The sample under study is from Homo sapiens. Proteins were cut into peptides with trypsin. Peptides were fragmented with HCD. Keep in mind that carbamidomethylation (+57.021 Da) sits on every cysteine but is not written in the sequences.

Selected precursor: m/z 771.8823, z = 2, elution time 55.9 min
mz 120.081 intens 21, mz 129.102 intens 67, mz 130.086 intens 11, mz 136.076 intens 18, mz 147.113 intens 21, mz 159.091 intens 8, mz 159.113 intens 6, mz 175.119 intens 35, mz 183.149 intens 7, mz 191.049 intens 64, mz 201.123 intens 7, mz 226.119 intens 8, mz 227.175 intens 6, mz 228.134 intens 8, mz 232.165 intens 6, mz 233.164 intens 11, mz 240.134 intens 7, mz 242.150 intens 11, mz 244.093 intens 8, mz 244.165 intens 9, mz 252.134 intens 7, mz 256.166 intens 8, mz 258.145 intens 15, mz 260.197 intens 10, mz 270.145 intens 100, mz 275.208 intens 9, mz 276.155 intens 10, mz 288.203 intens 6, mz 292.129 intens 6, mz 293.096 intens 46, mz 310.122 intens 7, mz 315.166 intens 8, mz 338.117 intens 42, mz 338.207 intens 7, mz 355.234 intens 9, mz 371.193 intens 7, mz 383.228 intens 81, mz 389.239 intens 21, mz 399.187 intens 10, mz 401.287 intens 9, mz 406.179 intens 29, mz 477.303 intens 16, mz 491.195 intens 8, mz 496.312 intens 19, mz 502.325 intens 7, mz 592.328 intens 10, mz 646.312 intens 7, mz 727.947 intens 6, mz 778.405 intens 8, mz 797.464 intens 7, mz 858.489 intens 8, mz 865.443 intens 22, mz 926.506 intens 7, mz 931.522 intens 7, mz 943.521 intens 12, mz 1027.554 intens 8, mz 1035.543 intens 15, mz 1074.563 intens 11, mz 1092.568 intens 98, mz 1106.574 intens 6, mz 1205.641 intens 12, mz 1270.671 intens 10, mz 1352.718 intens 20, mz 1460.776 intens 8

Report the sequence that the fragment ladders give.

The precursor ion (m/z 771.8823, charge 2+) has a neutral mass of 1541.750 Da.

y ions in order from the C-terminus, measured from water plus a proton (19.018):
y1 147.113: +128.095 = K
y2 275.208: +128.095 = K
y4 477.303: +202.095 = a gap that could be A + M, or T + T
y5 592.328: +115.025 = D
y6 778.405: +186.077 = W
y7 865.443: +87.038 = S
y9 1035.543: +170.100 = a gap that could be A + V, or G + L/I
y10 1092.568: +57.025 = G
y11 1205.641: +113.073 = L/I
y12 1352.718: +147.077 = F
From the end of the y ladder to the whole peptide (MH+): 190.04 = M(+15.99) with the terminal +43.01

b series, N-terminal residue first, counted from a proton (1.007):
b1 191.049: +190.042 = M(+15.99) with the terminal +43.01
b2 338.117: +147.068 = F

Combined: (+43.01)-M(+15.99)FLG(170.100 Da)SWD(202.095 Da)KK. These steps give only the mass of each gap. Mass does not tell L from I, so L stands for either.

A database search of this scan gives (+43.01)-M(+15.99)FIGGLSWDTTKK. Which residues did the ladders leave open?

Gap 170.100 -> GL (170.106)
Gap 202.095 -> TT (202.095)
Total: 1541.755 Da calculated, 1541.750 Da from the precursor.

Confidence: secure
Annotation:
147.113  y1 +K
275.208  y2 +K
477.303  y4 +TT
592.328  y5 +D
778.405  y6 +W
865.443  y7 +S
1035.543  y9 +GL
1092.568  y10 +G
1205.641  y11 +I
1352.718  y12 +F
191.049  b1 +(+43.01)-M(+15.99)
338.117  b2 +F
129.102  y1-H2O
130.086  y1-NH3
1074.563  y10-H2O
310.122  a2
228.134  int IGG
240.134  int GLS-H2O
258.145  int GLS
315.166  int GGLS
120.081  imm(F)
159.091  imm(W)